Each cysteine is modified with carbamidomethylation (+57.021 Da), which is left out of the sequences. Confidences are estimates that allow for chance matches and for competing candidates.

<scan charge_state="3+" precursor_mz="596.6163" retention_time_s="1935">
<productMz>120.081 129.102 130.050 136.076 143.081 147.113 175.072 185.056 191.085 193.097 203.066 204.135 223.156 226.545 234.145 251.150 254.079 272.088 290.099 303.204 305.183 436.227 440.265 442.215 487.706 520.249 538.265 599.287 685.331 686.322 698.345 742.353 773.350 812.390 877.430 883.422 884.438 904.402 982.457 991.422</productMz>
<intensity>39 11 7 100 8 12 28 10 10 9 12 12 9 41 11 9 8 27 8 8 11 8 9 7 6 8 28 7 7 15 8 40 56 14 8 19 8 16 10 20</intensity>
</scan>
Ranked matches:
* HLDTAFGYANEEHVGK (99%)
Modified residues: none
Formula: C79H114N22O26
Calculated monoisotopic mass: 1786.8275 Da
Bond coverage: 11 of 15
Source protein: Aldo/keto reductase (DAEQUDRAFT_709934, A0A165QP00)
Location: 48-63
Observed mass: 1786.827 Da
Order not fixed by the main ion series: H1-L2, D3-A5
Peak annotations: 147.113 is y1 | 204.135 is y2 | 303.204 is y3 | 440.265 is y4 | 698.345 is y6 | 812.390 is y7 | 883.422 is y8 | 442.215 is y8 2+ | 251.150 is b2 | 538.265 is b5 | 685.331 is b6 | 742.353 is b7 | 129.102 is y1-H2O | 520.249 is b5-H2O | 223.156 is a2 | 120.081 is Imm-F | 136.076 is Imm-Y
Apparently also in the isolation window: DSSMSSYMASK (2+), giving 203.066 is b2 | 234.145 is y2 | 290.099 is b3 | 305.183 is y3 | 599.287 is y5 | 686.322 is y6 | 773.350 is y7 | 991.422 is y9

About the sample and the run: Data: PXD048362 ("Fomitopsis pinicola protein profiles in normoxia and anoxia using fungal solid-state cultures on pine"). The origin of the sample is Fomitopsis pinicola. The enzyme used for digestion was trypsin. MS/MS acquired on Orbitrap Exploris 480.